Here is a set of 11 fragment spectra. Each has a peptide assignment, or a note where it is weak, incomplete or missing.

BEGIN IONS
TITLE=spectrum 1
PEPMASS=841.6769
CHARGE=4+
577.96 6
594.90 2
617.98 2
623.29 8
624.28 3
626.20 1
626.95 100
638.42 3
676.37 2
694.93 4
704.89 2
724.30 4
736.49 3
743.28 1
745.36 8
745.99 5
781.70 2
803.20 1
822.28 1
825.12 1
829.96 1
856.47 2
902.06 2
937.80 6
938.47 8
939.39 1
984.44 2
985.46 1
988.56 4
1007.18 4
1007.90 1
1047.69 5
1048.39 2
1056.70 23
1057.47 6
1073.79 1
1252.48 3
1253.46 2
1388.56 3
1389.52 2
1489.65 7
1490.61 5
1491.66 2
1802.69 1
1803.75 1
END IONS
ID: unassigned

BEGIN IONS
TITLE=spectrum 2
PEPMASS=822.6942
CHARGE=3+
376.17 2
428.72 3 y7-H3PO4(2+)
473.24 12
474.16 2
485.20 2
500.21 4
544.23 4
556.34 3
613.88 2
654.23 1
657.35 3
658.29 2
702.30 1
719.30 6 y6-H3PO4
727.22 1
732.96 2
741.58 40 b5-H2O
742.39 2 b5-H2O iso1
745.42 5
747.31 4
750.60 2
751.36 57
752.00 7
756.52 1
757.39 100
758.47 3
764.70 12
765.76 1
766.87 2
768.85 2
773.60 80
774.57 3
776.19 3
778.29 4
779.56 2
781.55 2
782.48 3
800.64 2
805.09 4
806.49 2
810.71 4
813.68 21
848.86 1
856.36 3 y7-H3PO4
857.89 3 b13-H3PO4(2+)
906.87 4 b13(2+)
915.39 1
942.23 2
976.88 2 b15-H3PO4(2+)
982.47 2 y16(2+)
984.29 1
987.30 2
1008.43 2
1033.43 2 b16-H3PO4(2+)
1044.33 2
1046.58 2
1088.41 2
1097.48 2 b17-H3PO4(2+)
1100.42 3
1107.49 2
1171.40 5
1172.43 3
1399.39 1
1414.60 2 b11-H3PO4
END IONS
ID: (+229.16)-SWAQGSS(+79.97)EQELHYAS(+79.97)LQR - 0.60; (+229.16)-SWAQGS(+79.97)SEQELHYAS(+79.97)LQR - 0.35

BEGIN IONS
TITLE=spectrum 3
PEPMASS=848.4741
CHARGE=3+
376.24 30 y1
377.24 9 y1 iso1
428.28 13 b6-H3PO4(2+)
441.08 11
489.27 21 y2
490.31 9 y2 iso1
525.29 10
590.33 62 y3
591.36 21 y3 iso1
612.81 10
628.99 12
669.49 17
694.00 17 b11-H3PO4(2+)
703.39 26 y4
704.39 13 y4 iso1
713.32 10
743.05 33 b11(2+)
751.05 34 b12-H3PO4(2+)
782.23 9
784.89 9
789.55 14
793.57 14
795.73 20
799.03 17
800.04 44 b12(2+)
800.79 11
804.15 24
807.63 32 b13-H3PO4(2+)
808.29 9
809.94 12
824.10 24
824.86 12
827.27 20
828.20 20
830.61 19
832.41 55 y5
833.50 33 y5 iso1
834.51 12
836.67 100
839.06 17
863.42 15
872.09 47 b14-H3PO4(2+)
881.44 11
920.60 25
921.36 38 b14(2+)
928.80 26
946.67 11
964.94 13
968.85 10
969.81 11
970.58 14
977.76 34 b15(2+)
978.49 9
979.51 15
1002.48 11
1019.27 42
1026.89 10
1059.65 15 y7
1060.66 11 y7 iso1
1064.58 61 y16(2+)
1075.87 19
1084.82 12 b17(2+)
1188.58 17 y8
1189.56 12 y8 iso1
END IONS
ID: (+229.16)-VSRLS(+79.97)TSTTIENIEITIK(+229.16) - 0.30; (+229.16)-VS(+79.97)RLSTSTTIENIEITIK(+229.16) - 0.30; (+229.16)-VSRLST(+79.97)STTIENIEITIK(+229.16) - 0.20; (+229.16)-VSRLSTS(+79.97)TTIENIEITIK(+229.16) - 0.10; something unlisted - 0.10

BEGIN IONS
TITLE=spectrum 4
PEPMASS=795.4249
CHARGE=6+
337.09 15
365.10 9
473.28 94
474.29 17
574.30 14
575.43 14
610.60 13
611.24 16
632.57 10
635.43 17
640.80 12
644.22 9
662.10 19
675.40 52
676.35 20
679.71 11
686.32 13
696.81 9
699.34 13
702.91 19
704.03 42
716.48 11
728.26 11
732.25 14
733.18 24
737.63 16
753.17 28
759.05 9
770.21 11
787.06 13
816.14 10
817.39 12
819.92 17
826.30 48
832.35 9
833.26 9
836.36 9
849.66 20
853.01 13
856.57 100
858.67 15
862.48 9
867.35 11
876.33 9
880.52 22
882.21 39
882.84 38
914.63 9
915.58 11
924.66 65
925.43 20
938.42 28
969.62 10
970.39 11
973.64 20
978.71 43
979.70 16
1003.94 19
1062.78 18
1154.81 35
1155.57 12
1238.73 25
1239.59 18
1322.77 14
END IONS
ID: not identified

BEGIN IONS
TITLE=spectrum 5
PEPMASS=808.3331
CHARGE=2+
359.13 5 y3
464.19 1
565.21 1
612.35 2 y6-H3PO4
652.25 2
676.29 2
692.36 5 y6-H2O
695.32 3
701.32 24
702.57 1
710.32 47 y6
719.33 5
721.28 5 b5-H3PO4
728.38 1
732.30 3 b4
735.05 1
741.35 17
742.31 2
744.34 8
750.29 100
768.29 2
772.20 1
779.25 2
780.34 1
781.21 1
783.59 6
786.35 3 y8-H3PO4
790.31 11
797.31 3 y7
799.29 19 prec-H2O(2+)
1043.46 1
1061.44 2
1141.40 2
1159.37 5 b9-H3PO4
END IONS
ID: (+229.16)-SFTS(+79.97)SSPSS(+79.97)PSR - 0.55; (+229.16)-SFTSSS(+79.97)PSS(+79.97)PSR - 0.10; (+229.16)-SFTSS(+79.97)SPSS(+79.97)PSR - 0.05; (+229.16)-SFTSSSPS(+79.97)S(+79.97)PSR - 0.05; something unlisted - 0.25

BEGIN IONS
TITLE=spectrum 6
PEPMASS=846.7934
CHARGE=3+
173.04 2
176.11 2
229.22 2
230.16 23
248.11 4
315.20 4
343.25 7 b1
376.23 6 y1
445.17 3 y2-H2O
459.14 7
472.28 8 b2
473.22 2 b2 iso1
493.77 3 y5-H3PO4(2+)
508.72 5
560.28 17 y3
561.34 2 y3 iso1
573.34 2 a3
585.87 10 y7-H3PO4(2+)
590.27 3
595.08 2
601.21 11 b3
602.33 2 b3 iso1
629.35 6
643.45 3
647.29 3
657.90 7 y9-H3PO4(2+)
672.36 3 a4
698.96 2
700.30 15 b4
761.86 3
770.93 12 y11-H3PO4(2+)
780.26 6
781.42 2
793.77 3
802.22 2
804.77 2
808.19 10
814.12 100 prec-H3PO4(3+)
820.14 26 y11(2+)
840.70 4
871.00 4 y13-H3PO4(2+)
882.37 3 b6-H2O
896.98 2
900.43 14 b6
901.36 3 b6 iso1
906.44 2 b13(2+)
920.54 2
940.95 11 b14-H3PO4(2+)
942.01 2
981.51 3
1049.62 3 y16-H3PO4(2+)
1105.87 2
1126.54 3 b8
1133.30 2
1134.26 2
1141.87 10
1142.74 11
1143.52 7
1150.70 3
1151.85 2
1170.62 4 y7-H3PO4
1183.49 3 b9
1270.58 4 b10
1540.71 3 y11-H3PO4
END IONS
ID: (+229.16)-IEEVLSPEGSPSK(+229.16)S(+79.97)PSK(+229.16) - 0.90; (+229.16)-IEEVLSPEGS(+79.97)PSK(+229.16)SPSK(+229.16) - 0.05

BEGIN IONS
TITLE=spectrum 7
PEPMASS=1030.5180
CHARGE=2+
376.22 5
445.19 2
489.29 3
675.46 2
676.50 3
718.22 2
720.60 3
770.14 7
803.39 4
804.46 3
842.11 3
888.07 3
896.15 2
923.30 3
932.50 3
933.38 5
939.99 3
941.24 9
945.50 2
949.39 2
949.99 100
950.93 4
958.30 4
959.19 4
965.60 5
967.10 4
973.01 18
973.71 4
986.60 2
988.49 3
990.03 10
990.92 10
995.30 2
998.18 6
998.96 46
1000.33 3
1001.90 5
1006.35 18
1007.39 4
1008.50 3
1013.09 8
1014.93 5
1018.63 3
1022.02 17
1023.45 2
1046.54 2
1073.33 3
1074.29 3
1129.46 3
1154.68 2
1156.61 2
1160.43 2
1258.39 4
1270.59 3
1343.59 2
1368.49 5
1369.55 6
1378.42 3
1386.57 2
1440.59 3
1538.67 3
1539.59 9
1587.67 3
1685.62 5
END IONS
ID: no peptide assigned

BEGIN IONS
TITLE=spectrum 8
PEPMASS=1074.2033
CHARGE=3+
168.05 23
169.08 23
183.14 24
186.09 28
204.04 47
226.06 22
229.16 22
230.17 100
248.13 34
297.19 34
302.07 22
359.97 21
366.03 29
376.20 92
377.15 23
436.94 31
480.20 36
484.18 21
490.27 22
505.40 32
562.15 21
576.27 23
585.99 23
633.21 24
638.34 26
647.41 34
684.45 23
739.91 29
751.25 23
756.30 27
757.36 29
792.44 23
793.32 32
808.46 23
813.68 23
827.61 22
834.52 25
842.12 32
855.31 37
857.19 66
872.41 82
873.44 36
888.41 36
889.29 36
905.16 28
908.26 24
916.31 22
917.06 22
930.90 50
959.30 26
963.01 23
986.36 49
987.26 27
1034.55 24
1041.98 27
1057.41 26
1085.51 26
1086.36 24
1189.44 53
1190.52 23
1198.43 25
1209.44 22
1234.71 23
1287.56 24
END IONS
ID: no reliable match

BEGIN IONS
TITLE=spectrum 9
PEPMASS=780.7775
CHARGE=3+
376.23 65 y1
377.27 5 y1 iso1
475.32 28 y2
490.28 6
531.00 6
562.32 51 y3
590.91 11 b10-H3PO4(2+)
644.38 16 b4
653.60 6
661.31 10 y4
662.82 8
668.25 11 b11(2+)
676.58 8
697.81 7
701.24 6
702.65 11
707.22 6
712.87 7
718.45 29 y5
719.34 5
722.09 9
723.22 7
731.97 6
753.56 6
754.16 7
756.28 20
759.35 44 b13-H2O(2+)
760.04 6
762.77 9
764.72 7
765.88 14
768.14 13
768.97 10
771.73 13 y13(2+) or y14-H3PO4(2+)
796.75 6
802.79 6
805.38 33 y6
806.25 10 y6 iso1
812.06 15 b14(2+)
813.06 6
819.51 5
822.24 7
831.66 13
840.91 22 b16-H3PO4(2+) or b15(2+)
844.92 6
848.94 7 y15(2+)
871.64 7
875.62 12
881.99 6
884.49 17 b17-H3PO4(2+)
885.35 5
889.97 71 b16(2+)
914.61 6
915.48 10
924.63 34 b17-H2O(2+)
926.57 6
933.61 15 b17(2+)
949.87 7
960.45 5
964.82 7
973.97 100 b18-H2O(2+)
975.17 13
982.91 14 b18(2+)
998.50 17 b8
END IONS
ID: (+229.16)-SLTLGPSLS(+79.97)LGSISGVSVK(+229.16) - 0.85; (+229.16)-SLTLGPSLSLGS(+79.97)ISGVSVK(+229.16) - 0.10; (+229.16)-SLTLGPS(+79.97)LSLGSISGVSVK(+229.16) - 0.05

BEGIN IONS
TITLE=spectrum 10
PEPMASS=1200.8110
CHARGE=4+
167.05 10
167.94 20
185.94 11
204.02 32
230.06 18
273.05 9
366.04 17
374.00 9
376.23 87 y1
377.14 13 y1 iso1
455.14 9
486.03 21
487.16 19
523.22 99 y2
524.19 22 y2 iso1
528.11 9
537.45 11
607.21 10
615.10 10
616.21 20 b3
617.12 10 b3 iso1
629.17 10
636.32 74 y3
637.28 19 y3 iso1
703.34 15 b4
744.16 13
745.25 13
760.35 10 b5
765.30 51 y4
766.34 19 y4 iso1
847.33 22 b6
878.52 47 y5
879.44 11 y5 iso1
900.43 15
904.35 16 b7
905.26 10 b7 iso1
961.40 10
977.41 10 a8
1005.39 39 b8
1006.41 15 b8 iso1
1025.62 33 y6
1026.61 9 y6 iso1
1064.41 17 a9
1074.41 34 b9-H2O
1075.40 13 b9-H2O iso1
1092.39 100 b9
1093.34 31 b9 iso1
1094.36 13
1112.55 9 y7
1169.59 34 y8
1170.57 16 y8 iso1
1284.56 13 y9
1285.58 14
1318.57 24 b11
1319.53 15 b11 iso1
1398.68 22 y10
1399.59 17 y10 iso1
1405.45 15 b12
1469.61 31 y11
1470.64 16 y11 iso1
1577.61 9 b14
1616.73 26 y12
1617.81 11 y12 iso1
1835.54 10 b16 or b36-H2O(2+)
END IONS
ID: (+229.16)-WAESGSGTSPESGDEEVSGAGSS(+79.97)PVSGGVNLFANDGSFLELFK(+229.16) - 0.45; (+229.16)-WAESGSGTSPESGDEEVS(+79.97)GAGSSPVSGGVNLFANDGSFLELFK(+229.16) - 0.35; (+229.16)-WAESGSGTSPESGDEEVSGAGS(+79.97)SPVSGGVNLFANDGSFLELFK(+229.16) - 0.10; (+229.16)-WAESGSGTSPESGDEEVSGAGSSPVS(+79.97)GGVNLFANDGSFLELFK(+229.16) - 0.05

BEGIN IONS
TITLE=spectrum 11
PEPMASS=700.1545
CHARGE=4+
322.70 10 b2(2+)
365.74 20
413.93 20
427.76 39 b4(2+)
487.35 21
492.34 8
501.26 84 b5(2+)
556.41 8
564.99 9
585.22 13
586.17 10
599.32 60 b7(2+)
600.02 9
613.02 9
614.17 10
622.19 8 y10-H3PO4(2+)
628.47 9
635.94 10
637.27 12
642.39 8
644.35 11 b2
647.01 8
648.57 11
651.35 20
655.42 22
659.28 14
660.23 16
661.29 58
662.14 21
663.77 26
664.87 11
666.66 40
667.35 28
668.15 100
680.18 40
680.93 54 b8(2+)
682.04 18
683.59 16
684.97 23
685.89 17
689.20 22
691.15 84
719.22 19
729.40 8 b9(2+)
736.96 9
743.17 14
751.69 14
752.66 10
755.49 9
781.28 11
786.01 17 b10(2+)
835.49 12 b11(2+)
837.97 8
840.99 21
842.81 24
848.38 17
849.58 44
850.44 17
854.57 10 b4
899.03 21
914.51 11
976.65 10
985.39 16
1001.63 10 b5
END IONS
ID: (+229.16)-GK(+229.16)PIFPVYPLVGSSS(+79.97)PTRK(+229.16) - 0.70; (+229.16)-GK(+229.16)PIFPVYPLVGSS(+79.97)SPTRK(+229.16) - 0.15; (+229.16)-GK(+229.16)PIFPVYPLVGS(+79.97)SSPTRK(+229.16) - 0.10

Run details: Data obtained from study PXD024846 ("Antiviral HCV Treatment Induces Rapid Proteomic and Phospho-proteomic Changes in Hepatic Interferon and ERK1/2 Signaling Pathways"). Sample organism: Homo sapiens. Mass spectrometer: Orbitrap Fusion. Fragment tolerance: 0.5 m/z.